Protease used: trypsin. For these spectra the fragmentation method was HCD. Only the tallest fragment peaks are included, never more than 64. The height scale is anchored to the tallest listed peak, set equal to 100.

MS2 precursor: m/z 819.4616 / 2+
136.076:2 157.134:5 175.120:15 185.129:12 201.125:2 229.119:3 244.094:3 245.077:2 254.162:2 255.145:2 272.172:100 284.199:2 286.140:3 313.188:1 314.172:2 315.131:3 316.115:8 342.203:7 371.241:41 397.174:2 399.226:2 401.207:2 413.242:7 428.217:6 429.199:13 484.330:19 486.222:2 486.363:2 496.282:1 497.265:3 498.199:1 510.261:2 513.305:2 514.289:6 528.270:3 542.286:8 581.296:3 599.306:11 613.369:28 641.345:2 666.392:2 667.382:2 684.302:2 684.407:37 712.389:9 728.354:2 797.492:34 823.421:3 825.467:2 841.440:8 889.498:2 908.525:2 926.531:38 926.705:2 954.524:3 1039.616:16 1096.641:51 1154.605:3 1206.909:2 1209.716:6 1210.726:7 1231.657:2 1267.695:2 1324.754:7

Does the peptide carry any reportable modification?
Yes. On the peptide: deamidation on Q3.

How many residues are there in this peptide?
15 residues.

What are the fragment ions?
175.120 is y(1), 272.172 is y(2), 371.241 is y(3), 484.330 is y(4), 613.369 is y(5), 684.407 is y(6), 797.492 is y(7), 926.531 is y(8), 1039.616 is y(9), 1096.641 is y(10), 1209.716 is y(11), 1324.754 is y(12), 185.129 is b(2), 314.172 is b(3), 429.199 is b(4), 542.286 is b(5), 599.306 is b(6), 712.389 is b(7), 841.440 is b(8), 954.524 is b(9), 1154.605 is b(11), 1267.695 is b(12), 254.162 is y(2)-H2O, 255.145 is y(2)-NH3, 666.392 is y(6)-H2O, 667.382 is y(6)-NH3, 908.525 is y(8)-H2O, 581.296 is b(6)-H2O, 823.421 is b(8)-H2O, 157.134 is a(2), 401.207 is a(4), 514.289 is a(5), 201.125 is internal DL-CO, 229.119 is internal DL, 245.077 is internal Q(deam)D, 284.199 is internal LGL, 286.140 is internal DLG, 316.115 is internal AQ(deam)D, 342.203 is internal ELV, 399.226 is internal DLGL, 413.242 is internal LGLE, 1210.726 is y(11)+i

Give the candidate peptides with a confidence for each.
1. IAQ(deam)DLGLELAELVPR (99%)

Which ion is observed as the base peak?
The identity of the m/z 272.172 peak is y(2): the last 2 residues (PR), charge 1+.

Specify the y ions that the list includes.
y1, y2, y3, y4, y5, y6, y7, y8, y9, y10, y11 and y12.

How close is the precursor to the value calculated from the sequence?
Taking 819.4591 as the calculated m/z, the error equals +3.1 ppm.